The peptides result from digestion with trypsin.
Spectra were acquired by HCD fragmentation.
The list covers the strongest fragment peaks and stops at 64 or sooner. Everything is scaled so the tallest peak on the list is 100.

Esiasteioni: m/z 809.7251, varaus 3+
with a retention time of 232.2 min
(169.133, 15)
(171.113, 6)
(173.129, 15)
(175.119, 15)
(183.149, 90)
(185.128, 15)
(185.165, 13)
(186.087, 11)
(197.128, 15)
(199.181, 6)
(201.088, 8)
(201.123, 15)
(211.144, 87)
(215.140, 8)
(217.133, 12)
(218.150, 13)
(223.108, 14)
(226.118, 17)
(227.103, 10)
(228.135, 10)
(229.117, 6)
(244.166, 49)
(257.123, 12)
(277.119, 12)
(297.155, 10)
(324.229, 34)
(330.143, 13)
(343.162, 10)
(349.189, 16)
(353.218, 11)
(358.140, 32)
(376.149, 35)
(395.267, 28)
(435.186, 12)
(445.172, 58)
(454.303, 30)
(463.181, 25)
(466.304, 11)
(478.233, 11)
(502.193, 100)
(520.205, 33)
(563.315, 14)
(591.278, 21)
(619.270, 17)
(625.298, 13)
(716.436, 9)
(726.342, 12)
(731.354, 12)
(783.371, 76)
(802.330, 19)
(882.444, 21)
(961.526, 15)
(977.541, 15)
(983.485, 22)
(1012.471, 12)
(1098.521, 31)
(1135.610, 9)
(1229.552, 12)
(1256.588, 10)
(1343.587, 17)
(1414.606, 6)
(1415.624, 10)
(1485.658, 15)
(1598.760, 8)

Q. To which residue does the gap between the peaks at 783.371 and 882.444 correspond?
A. Observed difference: 99.073. Matching residue: valine (V). Residue mass: 99.068.

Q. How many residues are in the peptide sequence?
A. The peptide has 23 residues.

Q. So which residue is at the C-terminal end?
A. Lysine, symbol K.

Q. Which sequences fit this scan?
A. (-17.03)-QTYSGVPIIAANMDTVGTFEMAK, 99%

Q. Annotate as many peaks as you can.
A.
502.193: b5-H2O
183.149: int(PI-CO)
211.144: int(PI)
783.371: y7
445.172: b4-H2O
376.149: b3
324.229: int(PII)
520.205: b5
358.140: b3-H2O
1098.521: y10
395.267: int(PIIA)
463.181: b4
983.485: y9
591.278: a6
882.444: y8
619.270: b6
1343.587: y12
349.189: y3
1485.658: y14
185.128: int(IA)
201.123: y2-NH3
169.133: int(VP-CO)
197.128: int(VP)
218.150: y2
625.298: y5
1229.552: y11
435.186: a4
726.342: y6
257.123: int(AAN)
277.119: int(FE)
186.087: int(AN)
478.233: y4
466.304: int(PIIAA)
1598.760: y15
1414.606: y13